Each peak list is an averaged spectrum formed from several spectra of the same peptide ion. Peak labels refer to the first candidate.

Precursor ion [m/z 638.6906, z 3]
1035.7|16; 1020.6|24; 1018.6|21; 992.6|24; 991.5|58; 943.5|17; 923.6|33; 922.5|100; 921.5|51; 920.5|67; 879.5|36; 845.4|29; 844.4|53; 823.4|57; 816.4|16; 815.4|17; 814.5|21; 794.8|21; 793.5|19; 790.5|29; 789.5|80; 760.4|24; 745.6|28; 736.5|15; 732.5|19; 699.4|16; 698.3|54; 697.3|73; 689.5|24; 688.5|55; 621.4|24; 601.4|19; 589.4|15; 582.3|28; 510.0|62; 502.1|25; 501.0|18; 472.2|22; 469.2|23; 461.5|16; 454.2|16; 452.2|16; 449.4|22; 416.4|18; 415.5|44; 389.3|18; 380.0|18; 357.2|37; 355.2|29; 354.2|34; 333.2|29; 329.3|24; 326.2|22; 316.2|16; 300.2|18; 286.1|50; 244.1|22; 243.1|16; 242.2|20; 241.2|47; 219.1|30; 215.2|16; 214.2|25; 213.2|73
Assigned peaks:
760.4  y7
1020.6  y9 +EM
688.5  y14^2+
745.6  y16^2+ +GG
794.8  y17^2+ +V
213.2  b2 +IV
326.2  b3 +I
Peptide: IVIVGGGAGGLEMATQL[Label:13C(6)]GHK, 0.90
Chemical formula: C77[13C]6H142N24O25S | Theoretical neutral mass: 1913.0500 Da | Species: Escherichia coli | Stretches of unproven order: I1-V2, G7-L11, E12-M13, A14-K20

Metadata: Origin (species): Escherichia coli. The spectra were recorded with HCD fragmentation. The fragment scans are low resolution (about ±0.5 m/z).